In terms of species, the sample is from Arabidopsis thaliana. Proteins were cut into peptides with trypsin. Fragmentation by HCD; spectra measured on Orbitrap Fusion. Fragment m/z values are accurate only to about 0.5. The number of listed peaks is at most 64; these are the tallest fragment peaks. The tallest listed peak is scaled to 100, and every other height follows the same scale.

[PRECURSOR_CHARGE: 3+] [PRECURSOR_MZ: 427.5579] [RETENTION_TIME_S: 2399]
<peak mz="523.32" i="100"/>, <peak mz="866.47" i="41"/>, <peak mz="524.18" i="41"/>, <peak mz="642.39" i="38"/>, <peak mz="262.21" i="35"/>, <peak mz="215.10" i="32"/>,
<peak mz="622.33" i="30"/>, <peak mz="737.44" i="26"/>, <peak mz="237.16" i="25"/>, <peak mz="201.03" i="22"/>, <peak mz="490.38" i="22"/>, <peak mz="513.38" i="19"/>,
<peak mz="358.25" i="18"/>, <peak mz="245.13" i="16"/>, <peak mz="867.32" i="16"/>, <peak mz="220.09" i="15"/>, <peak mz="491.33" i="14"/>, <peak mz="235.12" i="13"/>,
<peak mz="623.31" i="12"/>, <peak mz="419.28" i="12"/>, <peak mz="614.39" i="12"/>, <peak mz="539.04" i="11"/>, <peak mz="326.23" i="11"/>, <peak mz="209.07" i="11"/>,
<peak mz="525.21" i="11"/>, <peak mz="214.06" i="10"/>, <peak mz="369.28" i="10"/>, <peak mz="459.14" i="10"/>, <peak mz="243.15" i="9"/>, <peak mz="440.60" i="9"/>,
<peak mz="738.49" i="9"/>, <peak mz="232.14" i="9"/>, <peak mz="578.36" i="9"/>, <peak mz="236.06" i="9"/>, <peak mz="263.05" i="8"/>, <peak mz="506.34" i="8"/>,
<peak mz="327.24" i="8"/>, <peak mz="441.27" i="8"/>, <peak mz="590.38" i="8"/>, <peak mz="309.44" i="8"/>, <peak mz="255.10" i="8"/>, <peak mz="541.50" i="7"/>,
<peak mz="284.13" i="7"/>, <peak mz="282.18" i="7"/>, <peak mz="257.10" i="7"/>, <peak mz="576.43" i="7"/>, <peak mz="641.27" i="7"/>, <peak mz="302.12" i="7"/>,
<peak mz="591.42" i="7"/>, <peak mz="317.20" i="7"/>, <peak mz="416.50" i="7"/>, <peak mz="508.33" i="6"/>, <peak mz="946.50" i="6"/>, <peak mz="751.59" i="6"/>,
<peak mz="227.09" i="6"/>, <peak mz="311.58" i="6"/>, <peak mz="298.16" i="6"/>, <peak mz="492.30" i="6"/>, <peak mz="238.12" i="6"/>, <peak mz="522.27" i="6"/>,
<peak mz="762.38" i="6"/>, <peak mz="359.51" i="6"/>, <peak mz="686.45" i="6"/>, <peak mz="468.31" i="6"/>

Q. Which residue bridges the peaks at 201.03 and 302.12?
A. Observed difference: 101.09. Matching residue: threonine (T). Residue mass: 101.05.

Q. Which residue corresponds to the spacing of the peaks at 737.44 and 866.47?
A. It works out to 129.03, which fits glutamate (E) (residue mass 129.04).

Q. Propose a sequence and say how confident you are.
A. SLTLEDVPGHGR (0.99)

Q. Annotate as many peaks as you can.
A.
201.03 b2
232.14 y2
262.21 y5²⁺
302.12 b3
369.28 y3
419.28 b8-H2O²⁺
490.38 y9²⁺
523.32 y5
524.18 y5 isotope
622.33 y6
623.31 y6 isotope
737.44 y7
738.49 y7 isotope
866.47 y8
867.32 y8 isotope

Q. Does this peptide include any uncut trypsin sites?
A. Zero missed sites.

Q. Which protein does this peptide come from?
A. Linoleate 9S-lipoxygenase 1 (LOX1, Q06327), residues 127 to 138 (not unique: other genes encoding it, 2).

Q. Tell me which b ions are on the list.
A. b2 and b3.

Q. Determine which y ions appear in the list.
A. y2, y3, y5, y6, y7, y8 and y9.